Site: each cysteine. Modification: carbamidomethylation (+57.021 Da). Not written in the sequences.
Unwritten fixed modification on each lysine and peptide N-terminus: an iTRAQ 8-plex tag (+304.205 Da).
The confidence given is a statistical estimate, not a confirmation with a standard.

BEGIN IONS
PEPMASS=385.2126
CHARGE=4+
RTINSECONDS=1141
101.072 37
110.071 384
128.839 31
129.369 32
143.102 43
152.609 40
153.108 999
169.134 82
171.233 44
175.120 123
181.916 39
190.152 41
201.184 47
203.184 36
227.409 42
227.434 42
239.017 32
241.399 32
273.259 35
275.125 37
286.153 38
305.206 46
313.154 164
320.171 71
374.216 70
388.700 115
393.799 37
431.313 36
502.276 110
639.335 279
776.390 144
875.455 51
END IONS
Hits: {"FGGPVHHQAQR": "firm, 99%"}
PTMs: only the fixed ones; Theoretical neutral mass: 1536.8216 Da; Precursor mass error: -0.2 ppm; Intensity explained: 43%; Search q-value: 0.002
Interpreted peaks: H immonium = 110.07, y5 = 639.34, y6 = 776.39, y1 = 175.12, y6^2 = 388.70, y4 = 502.28, y5^2 = 320.17, y3 = 374.22, y7 = 875.46, y2-NH3 = 286.15, Q immonium = 101.07, internal HH = 275.13

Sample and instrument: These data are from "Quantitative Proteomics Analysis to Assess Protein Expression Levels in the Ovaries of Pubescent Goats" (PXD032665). Sample origin: Capra hircus. The sample: strain: Anhui white goat; material: ovary; itraq mix: prepubertal and pubertal ovaries. The digest was prepared with trypsin. Recorded on Q Exactive HF.